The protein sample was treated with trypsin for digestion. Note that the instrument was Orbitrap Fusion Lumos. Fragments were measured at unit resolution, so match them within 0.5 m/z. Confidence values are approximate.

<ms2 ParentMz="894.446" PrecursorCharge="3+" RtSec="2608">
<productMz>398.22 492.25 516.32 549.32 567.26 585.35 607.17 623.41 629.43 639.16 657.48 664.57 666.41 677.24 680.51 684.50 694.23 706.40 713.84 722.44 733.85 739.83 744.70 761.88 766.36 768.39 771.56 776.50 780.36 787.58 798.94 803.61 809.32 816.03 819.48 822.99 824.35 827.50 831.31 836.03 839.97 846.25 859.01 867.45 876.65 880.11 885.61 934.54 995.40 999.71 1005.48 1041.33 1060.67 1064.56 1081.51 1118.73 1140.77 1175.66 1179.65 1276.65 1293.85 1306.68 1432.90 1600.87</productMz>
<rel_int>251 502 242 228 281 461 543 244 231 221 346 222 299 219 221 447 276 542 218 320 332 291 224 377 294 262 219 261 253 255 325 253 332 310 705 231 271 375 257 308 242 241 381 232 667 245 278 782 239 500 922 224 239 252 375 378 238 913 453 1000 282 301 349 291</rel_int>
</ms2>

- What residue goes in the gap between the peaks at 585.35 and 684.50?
  The two peaks differ by 99.15; this matches valine (V), residue mass 99.07.

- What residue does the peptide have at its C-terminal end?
  Arginine (R)

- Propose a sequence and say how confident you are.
  EWGLVVPEGNPAGVTGLADLVDGEMR (firm)

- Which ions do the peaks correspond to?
  492.25 y4
585.35 b5
607.17 y5
639.16 y12^2
666.41 b6-H2O
684.50 b6
706.40 y6
819.48 y7
934.54 y8
999.71 y20^2
1005.48 y9
1064.56 b10-NH3
1081.51 b10
1118.73 y10
1175.66 y11
1179.65 b24-H2O^2
1276.65 y12
1306.68 b13
1432.90 y14
1600.87 y16

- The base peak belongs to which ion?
  For m/z 1276.65, the assignment is y12: the last 12 residues (TGLADLVDGEMR), charge 1+.

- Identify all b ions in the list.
  b5, b6, b10 and b13.